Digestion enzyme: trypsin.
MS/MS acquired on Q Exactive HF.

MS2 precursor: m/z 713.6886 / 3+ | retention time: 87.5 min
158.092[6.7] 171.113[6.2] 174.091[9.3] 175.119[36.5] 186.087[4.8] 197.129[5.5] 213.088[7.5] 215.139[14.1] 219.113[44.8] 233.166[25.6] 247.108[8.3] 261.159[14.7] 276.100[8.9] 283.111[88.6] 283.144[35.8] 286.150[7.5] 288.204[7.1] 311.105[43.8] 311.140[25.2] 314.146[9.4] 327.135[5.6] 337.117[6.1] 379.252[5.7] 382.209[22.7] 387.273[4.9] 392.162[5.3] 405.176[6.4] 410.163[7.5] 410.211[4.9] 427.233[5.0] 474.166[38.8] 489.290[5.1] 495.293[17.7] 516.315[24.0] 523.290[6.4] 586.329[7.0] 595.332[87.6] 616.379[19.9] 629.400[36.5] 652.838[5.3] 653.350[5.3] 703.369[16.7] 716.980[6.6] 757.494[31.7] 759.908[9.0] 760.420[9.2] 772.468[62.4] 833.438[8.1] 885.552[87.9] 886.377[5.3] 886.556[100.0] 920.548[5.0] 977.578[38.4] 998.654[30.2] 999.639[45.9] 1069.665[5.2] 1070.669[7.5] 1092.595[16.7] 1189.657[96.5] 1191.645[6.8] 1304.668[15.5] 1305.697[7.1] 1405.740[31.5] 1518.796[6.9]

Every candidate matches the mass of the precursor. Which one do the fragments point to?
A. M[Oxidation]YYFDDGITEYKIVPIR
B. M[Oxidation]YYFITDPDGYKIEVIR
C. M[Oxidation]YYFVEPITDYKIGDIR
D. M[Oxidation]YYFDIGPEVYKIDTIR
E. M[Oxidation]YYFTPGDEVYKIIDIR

B. Ion matches (b and y): 8 for A, 22 for B, 7 for C, 7 for D and 12 for E.

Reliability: 0.99
What each peak is:
| m/z | ion |
|---|---|
| 175.119 | y1 |
| 288.204 | y2 |
| 387.273 | y3 |
| 516.315 | y4 |
| 629.400 | y5 |
| 757.494 | y6 |
| 379.252 | y6++ |
| 920.548 | y7 |
| 977.578 | y8 |
| 489.290 | y8++ |
| 1092.595 | y9 |
| 1189.657 | y10 |
| 595.332 | y10++ |
| 1304.668 | y11 |
| 652.838 | y11++ |
| 1405.740 | y12 |
| 703.369 | y12++ |
| 1518.796 | y13 |
| 759.908 | y13++ |
| 833.438 | y14++ |
| 311.105 | b2 |
| 474.166 | b3 |
| 158.092 | y1-NH3 |
| 586.329 | y10-H2O++ |
| 247.108 | b2-CH4SO |
| 283.111 | a2 |
| 197.129 | int IT-H2O |
| 213.088 | int DP |
| 215.139 | int IT |
| 233.166 | int FI-CO |
| 261.159 | int FI |
| 283.144 | int YF-CO |
| 311.140 | int YF |
| 327.135 | int YY |
Likely interfering peptide: LGANAILGVSIAVAR, charge 2, m/z 712.93; its peaks: b2 171.113, y6 616.379, y8 772.468, y9 885.552, y11 1069.665